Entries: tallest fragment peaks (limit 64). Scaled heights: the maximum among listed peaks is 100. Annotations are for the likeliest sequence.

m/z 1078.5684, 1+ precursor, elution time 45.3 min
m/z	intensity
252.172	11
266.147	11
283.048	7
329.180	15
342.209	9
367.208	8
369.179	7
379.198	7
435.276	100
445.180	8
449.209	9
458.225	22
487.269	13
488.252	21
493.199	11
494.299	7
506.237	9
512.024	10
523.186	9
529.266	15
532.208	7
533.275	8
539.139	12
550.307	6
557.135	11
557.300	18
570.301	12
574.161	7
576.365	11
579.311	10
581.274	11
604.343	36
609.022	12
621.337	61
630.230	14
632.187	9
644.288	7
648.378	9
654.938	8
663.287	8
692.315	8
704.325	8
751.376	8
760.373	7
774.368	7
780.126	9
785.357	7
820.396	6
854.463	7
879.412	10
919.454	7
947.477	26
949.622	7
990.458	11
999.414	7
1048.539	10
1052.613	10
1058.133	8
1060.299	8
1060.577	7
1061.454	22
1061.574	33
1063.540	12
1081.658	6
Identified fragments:
435.276	y3
550.307	y4
621.337	y5
329.180	b3
458.225	b4
529.266	b5
644.288	b6
947.477	b8
533.275	y4-NH3
1060.577	precursor-H2O
Best candidate: SQIEADFRL (near certain, 99%)
Error: +14.5 ppm; Bonds covered: 5 of 8; Protein: DNA topoisomerase 1 (TOP1, P11387); Residues: 10-18; Species: Homo sapiens; Measured neutral mass: 1077.561 Da

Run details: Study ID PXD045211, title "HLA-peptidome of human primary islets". The origin of the sample is Homo sapiens. Recorded for this sample: material: pancreatic islets; clinical group: non-diabetic donor; treatment: none (untreated); extract: HLA class I-bound peptides (W6/32 immunoprecipitation). Sample preparation did not include digestion with a protease. Acquisition was done on timsTOF SCP.